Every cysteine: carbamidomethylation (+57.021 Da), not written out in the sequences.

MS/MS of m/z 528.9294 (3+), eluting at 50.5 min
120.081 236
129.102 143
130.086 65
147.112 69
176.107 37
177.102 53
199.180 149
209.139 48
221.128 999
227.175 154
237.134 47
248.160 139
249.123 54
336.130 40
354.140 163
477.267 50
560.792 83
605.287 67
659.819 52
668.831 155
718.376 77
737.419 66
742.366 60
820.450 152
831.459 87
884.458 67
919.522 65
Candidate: TFTDHVM(+15.99)LFTQTK
Probability: 99%
Modified residues: oxidation on M7
Formula: C71H109N17O22S
Share of listed intensity explained: 79%
Bonds covered: 9 of 12
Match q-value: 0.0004
Protein match: Probable ATP-dependent RNA helicase DDX27 (DDX27, Q96GQ7)
Position in protein: 430-442
Neutral mass: 1583.766 Da
Order not shown by the fragments: T3-D4, H5-V6, L8-F9
Annotation:
120.081 236 F immonium
129.102 143 y1-H2O
130.086 65 y1-NH3
147.112 69 y1
176.107 37 ?
177.102 53 ?
199.180 149 ?
209.139 48 internal HV-CO
221.128 999 a2
227.175 154 ?
237.134 47 internal HV
248.160 139 y2
249.123 54 b2
336.130 40 internal TDH-H2O
354.140 163 internal TDH
477.267 50 y4
560.792 83 y9++
605.287 67 b10++
659.819 52 y11-H2O++
668.831 155 y11++
718.376 77 ?
737.419 66 y6
742.366 60 y12++
820.450 152 ?
831.459 87 ?
884.458 67 y7
919.522 65 y8-CH4SO

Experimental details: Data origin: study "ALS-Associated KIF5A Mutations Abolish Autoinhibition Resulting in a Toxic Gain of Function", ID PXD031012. The material is from Homo sapiens. The study asks how ALS-linked KIF5A mutations causing exon 27 skipping alter the motor protein's function and interactions. V5-tagged wild-type KIF5A or the ALS mutant lacking exon 27 was expressed in a neuroblastoma cell line, immunoprecipitated, and its interacting proteins were identified by LC-MS/MS. Experimental condition: strain: SK-N-AS; material: cell lysate; genotype: V5-KIF5A wild type; treatment: anti-V5 immunoprecipitation; time: 24 h after transfection; extract: V5 immunoprecipitate eluate; method: nanoLC C18, positive mode, DDA, Q Exactive. Protein digestion was performed with trypsin.